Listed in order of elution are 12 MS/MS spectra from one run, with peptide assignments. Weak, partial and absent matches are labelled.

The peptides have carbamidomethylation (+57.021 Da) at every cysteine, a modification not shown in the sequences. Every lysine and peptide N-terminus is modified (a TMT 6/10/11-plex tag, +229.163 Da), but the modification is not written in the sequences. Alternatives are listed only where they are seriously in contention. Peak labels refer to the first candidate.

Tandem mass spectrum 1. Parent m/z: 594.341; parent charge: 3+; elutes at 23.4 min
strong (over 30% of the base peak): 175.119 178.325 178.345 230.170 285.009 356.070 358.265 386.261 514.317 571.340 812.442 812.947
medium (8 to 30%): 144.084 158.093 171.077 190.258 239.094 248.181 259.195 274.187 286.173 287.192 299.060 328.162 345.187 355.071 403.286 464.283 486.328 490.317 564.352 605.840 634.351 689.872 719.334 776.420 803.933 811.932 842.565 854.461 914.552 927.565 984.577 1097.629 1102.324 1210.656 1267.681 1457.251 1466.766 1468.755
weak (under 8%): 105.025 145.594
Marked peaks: 175.12 (y1) | 345.19 (y3) | 927.57 (y7) | 464.28 (y7 2+) | 984.58 (y8) | 1097.63 (y9) | 1210.66 (y10) | 605.84 (y10 2+) | 1267.68 (y11) | 634.35 (y11 2+) | 287.19 (b1) | 386.26 (b2) | 514.32 (b3) | 571.34 (b4) | 854.46 (b7) | 158.09 (y1-NH3) | 328.16 (y3-NH3) | 689.87 (y12-NH3 2+) | 259.20 (a1) | 358.27 (a2) | 486.33 (a3) | 171.08 (internal-GP[Oxidation]) | 230.17 (whole tag)
Proposed peptide: GVQGP[Oxidation]P[Oxidation]GPAGKP[Oxidation]GR (prob. 0.75)

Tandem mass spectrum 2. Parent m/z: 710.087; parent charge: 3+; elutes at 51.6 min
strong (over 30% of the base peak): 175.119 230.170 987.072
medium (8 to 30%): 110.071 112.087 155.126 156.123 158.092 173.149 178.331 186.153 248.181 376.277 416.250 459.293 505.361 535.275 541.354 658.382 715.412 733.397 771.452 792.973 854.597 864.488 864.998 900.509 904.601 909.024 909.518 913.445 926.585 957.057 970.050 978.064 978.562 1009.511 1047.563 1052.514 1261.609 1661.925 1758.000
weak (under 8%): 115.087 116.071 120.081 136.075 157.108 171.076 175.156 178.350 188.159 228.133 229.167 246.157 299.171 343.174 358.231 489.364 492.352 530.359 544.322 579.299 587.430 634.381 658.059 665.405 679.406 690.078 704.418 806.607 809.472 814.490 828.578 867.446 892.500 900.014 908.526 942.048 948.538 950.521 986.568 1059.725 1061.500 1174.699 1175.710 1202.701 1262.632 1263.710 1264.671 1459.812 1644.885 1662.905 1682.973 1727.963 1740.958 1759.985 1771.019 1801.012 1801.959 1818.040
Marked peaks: 175.12 (y1) | 246.16 (y2) | 544.32 (y5) | 771.45 (y7) | 535.28 (y9 2+) | 587.43 (b1) | 1059.73 (b3) | 530.36 (b3 2+) | 679.41 (b5 2+) | 792.97 (b7 2+) | 942.05 (b10 2+) | 157.11 (y1-H2O) | 158.09 (y1-NH3) | 343.17 (y3-NH3) | 1052.51 (y9-NH3) | 704.42 (precursor-NH3 3+) | 112.09 (imm(R-NH3)) | 120.08 (imm(F)) | 230.17 (whole tag)
Proposed peptide: KKDFELNALNAR plus a sodium ion in place of a proton (+21.982 Da), site not determined (prob. 0.90)

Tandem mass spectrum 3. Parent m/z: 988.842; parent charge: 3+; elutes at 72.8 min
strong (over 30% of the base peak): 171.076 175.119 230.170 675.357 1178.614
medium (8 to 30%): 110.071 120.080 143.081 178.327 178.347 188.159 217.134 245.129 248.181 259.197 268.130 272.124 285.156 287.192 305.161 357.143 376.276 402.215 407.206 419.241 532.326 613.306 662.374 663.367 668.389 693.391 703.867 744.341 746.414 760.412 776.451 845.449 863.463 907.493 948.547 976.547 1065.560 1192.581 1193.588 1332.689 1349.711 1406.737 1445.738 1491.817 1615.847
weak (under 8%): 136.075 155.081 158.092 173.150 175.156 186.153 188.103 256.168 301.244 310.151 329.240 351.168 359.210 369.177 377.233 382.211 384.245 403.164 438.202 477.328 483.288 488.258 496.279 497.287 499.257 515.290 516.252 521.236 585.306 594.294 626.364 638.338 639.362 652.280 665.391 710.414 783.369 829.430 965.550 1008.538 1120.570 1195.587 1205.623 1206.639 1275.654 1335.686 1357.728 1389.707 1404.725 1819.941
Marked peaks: 175.12 (y1) | 419.24 (y3) | 532.33 (y4) | 663.37 (y5) | 776.45 (y6) | 907.49 (y7) | 1008.54 (y8) | 1065.56 (y9) | 1178.61 (y10) | 1275.65 (y11) | 638.34 (y11 2+) | 1332.69 (y12) | 1445.74 (y13) | 1615.85 (y15) | 287.19 (b1) | 384.25 (b2) | 497.29 (b3) | 710.41 (b5) | 1349.71 (b12) | 675.36 (b12 2+) | 1406.74 (b13) | 703.87 (b13 2+) | 760.41 (b14 2+) | 845.45 (b16 2+) | 158.09 (y1-NH3) | 305.16 (y2-NH3) | 402.22 (y3-NH3) | 515.29 (y4-NH3) | 693.39 (b5-NH3) | 863.46 (b7-NH3) | 976.55 (b8-NH3) | 1389.71 (b13-NH3) | 259.20 (a1) | 143.08 (internal-P[Oxidation]G-CO) | 155.08 (internal-GP) | 171.08 (internal-P[Oxidation]G) | 217.13 (internal-PF-CO) | 245.13 (internal-PF) | 268.13 (internal-PP[Oxidation]G) | 272.12 (internal-P[Oxidation]GT) | 357.14 (internal-P[Oxidation]GAD) | 369.18 (internal-PP[Oxidation]GT) | 403.16 (internal-P[Oxidation]GTM) | 438.20 (internal-P[Oxidation]GPP[Oxidation]G) | 516.25 (internal-P[Oxidation]GTML) | 613.31 (internal-PP[Oxidation]GTML) | 120.08 (imm(F)) | 230.17 (whole tag)
Proposed peptide: GPP[Oxidation]GRP[Oxidation]GLP[Oxidation]GADGLP[Oxidation]GPP[Oxidation]GTMLMLPFR (prob. 0.30)

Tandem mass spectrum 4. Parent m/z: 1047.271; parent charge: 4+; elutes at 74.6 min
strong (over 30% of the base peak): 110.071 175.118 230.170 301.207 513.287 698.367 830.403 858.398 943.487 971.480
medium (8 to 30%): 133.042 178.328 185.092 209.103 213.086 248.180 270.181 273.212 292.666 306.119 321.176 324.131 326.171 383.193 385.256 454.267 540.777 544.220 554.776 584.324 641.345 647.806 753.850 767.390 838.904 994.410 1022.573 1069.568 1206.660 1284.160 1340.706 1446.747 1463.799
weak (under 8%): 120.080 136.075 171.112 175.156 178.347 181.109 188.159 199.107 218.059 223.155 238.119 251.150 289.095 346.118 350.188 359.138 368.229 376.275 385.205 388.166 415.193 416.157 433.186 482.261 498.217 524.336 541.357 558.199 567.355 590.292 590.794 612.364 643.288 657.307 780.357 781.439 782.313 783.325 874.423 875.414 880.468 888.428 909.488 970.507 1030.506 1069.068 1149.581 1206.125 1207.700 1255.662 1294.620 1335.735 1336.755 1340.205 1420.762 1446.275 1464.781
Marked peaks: 175.12 (y1) | 385.26 (y3) | 541.36 (y4) | 612.36 (y10 2+) | 970.51 (y16 2+) | 1069.57 (y18 2+) | 1149.58 (y19 2+) | 1206.13 (y20 2+) | 1255.66 (y21 2+) | 1284.16 (y22 2+) | 1340.71 (y23 2+) | 1446.75 (y25 2+) | 301.21 (b1) | 513.29 (b3) | 584.32 (b4) | 641.35 (b5) | 698.37 (b6) | 858.40 (b7) | 971.48 (b8) | 554.78 (b9 2+) | 590.29 (b10 2+) | 1294.62 (b11) | 647.81 (b11 2+) | 753.85 (b13 2+) | 838.90 (b15 2+) | 888.43 (b16 2+) | 368.23 (y3-NH3) | 524.34 (y4-NH3) | 781.44 (y6-NH3) | 909.49 (y7-NH3) | 1022.57 (y8-NH3) | 1335.74 (y11-NH3) | 1463.80 (y12-H2O) | 1464.78 (y12-NH3) | 273.21 (a1) | 830.40 (a7) | 943.49 (a8) | 171.11 (internal-LG) | 181.11 (internal-HA-CO) | 185.09 (internal-PD-CO) | 199.11 (internal-PT) | 209.10 (internal-HA) | 213.09 (internal-PD) | 218.06 (internal-GC) | 223.16 (internal-LH-CO) | 251.15 (internal-LH) | 270.18 (internal-LGV) | 289.10 (internal-CQ) | 324.13 (internal-HAD) | 326.17 (internal-PDL) | 346.12 (internal-GCQ) | 359.14 (internal-CPT) | 383.19 (internal-PDLG) | 385.21 (internal-DLGV) | 388.17 (internal-GGCL) | 416.16 (internal-CPTG) | 482.26 (internal-PDLGV) | 544.22 (internal-PTGCQ) | 558.20 (internal-PDAGGC) | 657.31 (internal-PTGCQL) | 110.07 (imm(H)) | 133.04 (imm(C(cam))) | 230.17 (whole tag) | 590.79 (b10 2+ 13C)
Proposed peptide: APDAGGCLHADPDLGVLCPTGCQLQ[Deamidated]EALLQQERPIR (prob. 0.50); or APDAGGCLHADPDLGVLCPTGCQ[Deamidated]LQEALLQQERPIR (prob. 0.45)
The fragments leave the site open.

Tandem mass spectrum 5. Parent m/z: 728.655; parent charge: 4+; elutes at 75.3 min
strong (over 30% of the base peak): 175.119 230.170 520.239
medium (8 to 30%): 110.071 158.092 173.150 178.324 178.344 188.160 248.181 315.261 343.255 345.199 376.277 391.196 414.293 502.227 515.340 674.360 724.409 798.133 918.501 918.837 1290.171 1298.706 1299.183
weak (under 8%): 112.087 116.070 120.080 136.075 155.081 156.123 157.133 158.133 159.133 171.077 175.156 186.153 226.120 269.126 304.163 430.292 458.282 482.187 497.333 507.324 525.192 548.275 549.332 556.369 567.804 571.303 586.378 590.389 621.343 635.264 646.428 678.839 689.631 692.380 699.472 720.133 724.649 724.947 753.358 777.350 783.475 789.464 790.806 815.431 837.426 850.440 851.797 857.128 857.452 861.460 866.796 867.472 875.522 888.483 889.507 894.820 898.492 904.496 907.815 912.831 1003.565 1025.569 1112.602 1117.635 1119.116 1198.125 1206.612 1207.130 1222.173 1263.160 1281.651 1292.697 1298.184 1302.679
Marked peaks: 175.12 (y1) | 304.16 (y2) | 391.20 (y3) | 520.24 (y4) | 635.26 (y5) | 777.35 (y7) | 567.80 (y8 2+) | 857.13 (y19 3+) | 343.26 (b1) | 414.29 (b2) | 515.34 (b3) | 586.38 (b4) | 699.47 (b5) | 724.95 (b9 2+) | 789.46 (b10 2+) | 889.51 (b12 2+) | 798.13 (b16 3+) | 158.09 (y1-NH3) | 502.23 (y4-H2O) | 497.33 (b3-H2O) | 315.26 (a1) | 724.41 (precursor-NH3 4+) | 112.09 (imm(R-NH3)) | 230.17 (whole tag)
Proposed peptide: LATALQKLEEAEKAADESER and a sodium ion in place of a proton (+21.982 Da), position not fixed by the fragments (prob. 0.90)

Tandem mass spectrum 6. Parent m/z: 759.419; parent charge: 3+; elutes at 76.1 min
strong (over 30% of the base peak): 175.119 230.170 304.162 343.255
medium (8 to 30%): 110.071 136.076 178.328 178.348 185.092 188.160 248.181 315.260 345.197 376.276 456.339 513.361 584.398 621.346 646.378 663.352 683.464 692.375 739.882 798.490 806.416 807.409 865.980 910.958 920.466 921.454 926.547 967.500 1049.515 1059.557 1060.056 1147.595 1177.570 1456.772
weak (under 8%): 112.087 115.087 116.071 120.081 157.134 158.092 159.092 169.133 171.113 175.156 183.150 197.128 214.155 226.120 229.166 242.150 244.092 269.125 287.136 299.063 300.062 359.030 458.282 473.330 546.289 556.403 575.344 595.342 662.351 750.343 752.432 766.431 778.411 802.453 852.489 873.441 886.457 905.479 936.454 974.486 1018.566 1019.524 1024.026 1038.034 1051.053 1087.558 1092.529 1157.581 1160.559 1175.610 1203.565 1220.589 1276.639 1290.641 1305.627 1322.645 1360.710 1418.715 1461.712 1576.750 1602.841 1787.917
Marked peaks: nothing assigned
Proposed peptide: not identified

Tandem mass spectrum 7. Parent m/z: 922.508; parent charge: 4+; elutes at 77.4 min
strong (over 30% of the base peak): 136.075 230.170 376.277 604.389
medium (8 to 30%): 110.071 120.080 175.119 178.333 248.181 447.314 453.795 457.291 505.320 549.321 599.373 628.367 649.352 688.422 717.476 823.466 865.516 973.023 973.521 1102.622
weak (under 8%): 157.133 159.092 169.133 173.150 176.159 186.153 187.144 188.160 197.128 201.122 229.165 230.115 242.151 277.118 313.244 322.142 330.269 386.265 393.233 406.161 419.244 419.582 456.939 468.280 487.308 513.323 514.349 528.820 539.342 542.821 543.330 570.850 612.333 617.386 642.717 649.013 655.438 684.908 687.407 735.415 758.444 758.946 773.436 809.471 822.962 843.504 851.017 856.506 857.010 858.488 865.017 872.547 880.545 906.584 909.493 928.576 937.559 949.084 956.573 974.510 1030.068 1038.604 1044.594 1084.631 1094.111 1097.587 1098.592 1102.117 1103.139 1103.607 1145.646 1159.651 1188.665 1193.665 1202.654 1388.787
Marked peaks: 376.28 (y1) | 505.32 (y2) | 604.39 (y3) | 717.48 (y4) | 880.55 (y5) | 937.56 (y6) | 1038.60 (y7) | 386.27 (b1) | 843.50 (b5) | 956.57 (b6) | 1084.63 (b7) | 542.82 (b7 2+) | 865.02 (b10 2+) | 1044.59 (b13 2+) | 1102.12 (b14 2+) | 1202.65 (b17 2+) | 487.31 (y2-H2O) | 242.15 (b2-NH3 2+) | 612.33 (b3-NH3) | 856.51 (b10-NH3 2+) | 1193.67 (b17-H2O 2+) | 928.58 (a6) | 322.14 (internal-TGY) | 655.44 (internal-TKPV) | 136.08 (imm(Y)) | 159.09 (imm(W)) | 230.17 (whole tag) | 857.01 (b10-NH3 2+ 13C) | 865.52 (b10 2+ 13C) | 1102.62 (b14 2+ 13C)
Proposed peptide: RNEITLQWTKPVYDGGSMITGYIVEK picked at isotope +1 (prob. 0.90)
Modified residues: only the fixed ones

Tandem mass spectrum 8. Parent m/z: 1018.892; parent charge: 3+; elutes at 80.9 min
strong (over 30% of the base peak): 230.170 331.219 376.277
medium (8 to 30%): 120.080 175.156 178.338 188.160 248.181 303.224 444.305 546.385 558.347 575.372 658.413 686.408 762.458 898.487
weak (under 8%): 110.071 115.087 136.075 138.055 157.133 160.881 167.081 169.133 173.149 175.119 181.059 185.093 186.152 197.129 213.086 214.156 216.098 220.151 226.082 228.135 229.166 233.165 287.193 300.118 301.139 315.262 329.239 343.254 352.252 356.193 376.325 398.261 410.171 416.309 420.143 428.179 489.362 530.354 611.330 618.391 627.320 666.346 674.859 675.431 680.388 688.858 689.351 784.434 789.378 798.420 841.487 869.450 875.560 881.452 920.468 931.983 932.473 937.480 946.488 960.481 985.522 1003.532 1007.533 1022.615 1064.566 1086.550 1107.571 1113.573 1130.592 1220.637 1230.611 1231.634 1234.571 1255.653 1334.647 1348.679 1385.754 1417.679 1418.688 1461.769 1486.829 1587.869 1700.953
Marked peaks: nothing assigned
Proposed peptide: none found

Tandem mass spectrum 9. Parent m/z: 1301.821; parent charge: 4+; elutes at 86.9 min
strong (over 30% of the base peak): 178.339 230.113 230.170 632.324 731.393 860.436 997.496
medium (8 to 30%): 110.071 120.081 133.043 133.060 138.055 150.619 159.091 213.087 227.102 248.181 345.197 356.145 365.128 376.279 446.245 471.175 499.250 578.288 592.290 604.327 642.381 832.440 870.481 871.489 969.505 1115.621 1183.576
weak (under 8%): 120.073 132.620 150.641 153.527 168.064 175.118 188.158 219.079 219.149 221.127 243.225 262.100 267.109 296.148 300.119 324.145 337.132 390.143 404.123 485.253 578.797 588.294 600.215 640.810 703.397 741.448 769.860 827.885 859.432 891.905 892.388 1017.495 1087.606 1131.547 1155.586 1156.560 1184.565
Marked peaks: 133.06 (y1) | 230.11 (y2) | 390.14 (y3) | 345.20 (b1) | 446.25 (b2) | 632.32 (b3) | 731.39 (b4) | 860.44 (b5) | 997.50 (b6) | 499.25 (b6 2+) | 1183.58 (b7) | 592.29 (b7 2+) | 640.81 (b8 2+) | 769.86 (b10 2+) | 213.09 (y2-NH3) | 604.33 (a3) | 703.40 (a4) | 832.44 (a5) | 969.51 (a6) | 1155.59 (a7) | 219.08 (internal-SM) | 227.10 (internal-PE) | 267.11 (internal-EH) | 296.15 (internal-HW-CO) | 324.15 (internal-HW) | 356.15 (internal-PEE) | 365.13 (internal-FGC) | 404.12 (internal-CQD) | 471.18 (internal-PEED) | 600.22 (internal-PEEDE) | 110.07 (imm(H)) | 120.08 (imm(F)) | 133.04 (imm(C(cam))) | 159.09 (imm(W)) | 230.17 (whole tag)
Proposed peptide: DTWVEHWPEEDECQDEENQKQCQDLGAFTESMVVFGCPN picked at isotope +2 (prob. 0.70); or DTWVEHWPEEDECQDEEN[Deamidated]QKQCQDLGAFTESMVVFGCPN picked at isotope +1 (prob. 0.10)
A deamidated peptide is hard to tell from a heavier isotope of the unmodified one.

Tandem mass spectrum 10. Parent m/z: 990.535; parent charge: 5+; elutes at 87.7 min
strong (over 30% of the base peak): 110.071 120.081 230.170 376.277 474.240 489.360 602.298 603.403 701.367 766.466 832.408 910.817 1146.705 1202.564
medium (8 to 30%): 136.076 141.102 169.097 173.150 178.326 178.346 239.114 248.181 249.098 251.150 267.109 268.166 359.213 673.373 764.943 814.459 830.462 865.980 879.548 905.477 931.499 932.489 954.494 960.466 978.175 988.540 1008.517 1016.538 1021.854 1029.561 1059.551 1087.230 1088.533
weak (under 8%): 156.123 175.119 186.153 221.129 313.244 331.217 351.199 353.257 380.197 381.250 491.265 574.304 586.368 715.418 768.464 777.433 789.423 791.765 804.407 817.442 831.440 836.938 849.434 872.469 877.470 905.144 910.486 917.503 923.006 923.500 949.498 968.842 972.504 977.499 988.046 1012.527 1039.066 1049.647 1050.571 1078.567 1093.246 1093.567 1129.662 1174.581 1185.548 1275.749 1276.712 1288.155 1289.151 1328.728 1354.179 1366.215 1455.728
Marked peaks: nothing assigned
Proposed peptide: none found

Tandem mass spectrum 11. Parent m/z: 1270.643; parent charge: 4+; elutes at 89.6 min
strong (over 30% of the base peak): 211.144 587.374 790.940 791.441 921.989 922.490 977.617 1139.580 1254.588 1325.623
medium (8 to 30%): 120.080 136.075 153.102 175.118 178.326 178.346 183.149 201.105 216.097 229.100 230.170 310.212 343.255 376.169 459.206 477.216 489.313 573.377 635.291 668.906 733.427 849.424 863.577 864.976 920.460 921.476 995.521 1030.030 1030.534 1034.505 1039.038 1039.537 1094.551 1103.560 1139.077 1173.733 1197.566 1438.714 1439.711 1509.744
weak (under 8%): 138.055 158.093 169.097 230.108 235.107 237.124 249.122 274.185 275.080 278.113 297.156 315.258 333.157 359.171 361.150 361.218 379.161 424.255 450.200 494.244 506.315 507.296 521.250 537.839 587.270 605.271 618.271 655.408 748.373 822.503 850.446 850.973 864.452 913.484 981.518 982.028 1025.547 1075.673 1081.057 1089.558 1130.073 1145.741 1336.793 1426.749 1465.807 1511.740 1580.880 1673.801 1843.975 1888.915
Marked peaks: 175.12 (y1) | 274.19 (y2) | 361.22 (y3) | 521.25 (y4) | 635.29 (y5) | 748.37 (y6) | 849.42 (y7) | 920.46 (y8) | 1034.51 (y9) | 1197.57 (y10) | 1254.59 (y11) | 1325.62 (y12) | 1438.71 (y13) | 1509.74 (y14) | 343.26 (b1) | 506.32 (b2) | 863.58 (b3) | 977.62 (b4) | 489.31 (b4 2+) | 537.84 (b5 2+) | 1173.73 (b6) | 587.37 (b6 2+) | 1336.79 (b7) | 668.91 (b7 2+) | 733.43 (b8 2+) | 1580.88 (b9) | 790.94 (b9 2+) | 921.99 (b11 2+) | 995.52 (b12 2+) | 1039.04 (b13 2+) | 1103.56 (b14 2+) | 1139.08 (b15 2+) | 158.09 (y1-NH3) | 618.27 (y5-NH3) | 913.48 (b11-NH3 2+) | 1030.03 (b13-H2O 2+) | 1030.53 (b13-NH3 2+) | 1094.55 (b14-H2O 2+) | 1130.07 (b15-H2O 2+) | 315.26 (a1) | 1145.74 (a6) | 169.10 (internal-AP) | 183.15 (internal-PL-CO) | 201.11 (internal-PM-CO) | 211.14 (internal-PL) | 216.10 (internal-NT) | 229.10 (internal-PM) | 235.11 (internal-FS) | 249.12 (internal-FT) | 275.08 (internal-NC) | 278.11 (internal-YN) | 310.21 (internal-PLV) | 361.15 (internal-NTY-H2O) | 376.17 (internal-PMF) | 379.16 (internal-NTY) | 424.26 (internal-PLVN) | 450.20 (internal-NTYA) | 477.22 (internal-PMFT) | 605.27 (internal-PMFTQ) | 120.08 (imm(F)) | 136.08 (imm(Y)) | 230.17 (whole tag) | 791.44 (b9 2+ 13C) | 922.49 (b11 2+ 13C) | 1039.54 (b13 2+ 13C) | 1139.58 (b15 2+ 13C) | 1439.71 (y13 13C)
Proposed peptide: IYKNPVYEDFDFSEAPMFTQPLVNTYAIAGYNATLNCSVR picked at isotope +2 (prob. 0.90); or IYKNPVYEDFDFSEAPMFTQPLVN[Deamidated]TYAIAGYNATLNCSVR picked at isotope +1 (prob. 0.05)
A deamidated peptide is hard to tell from a heavier isotope of the unmodified one.
Modified residues: only the fixed ones

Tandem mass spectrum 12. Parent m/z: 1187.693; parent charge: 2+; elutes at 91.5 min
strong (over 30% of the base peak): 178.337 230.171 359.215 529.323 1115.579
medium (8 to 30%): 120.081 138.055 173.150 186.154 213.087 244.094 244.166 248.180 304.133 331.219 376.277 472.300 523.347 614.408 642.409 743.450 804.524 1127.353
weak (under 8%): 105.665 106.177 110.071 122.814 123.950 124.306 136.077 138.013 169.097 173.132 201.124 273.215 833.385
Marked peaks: 376.28 (y1) | 523.35 (y2) | 804.52 (y5) | 359.22 (b1) | 472.30 (b2) | 529.32 (b3) | 642.41 (b4) | 743.45 (b5) | 1115.58 (b8) | 331.22 (a1) | 614.41 (a4) | 120.08 (imm(F)) | 230.17 (whole tag)
Proposed peptide: ELGLTEQDIIDLPALFK picked at isotope +1 (prob. 0.99)
Modified residues: only the fixed ones

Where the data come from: Sample source (organism): Homo sapiens. The study screens proteins in lower extremity arteries from patients with type 2 diabetes and from non-diabetic controls to find therapeutic targets for diabetic vascular complications. Three diabetic and three control artery samples, obtained at amputation, were labelled with a 6-plex TMT and measured together in repeated injections. Sample conditions: material: lower extremity artery. The enzyme used for digestion was trypsin. Note that the data were acquired on TripleTOF 5600 with HCD fragmentation.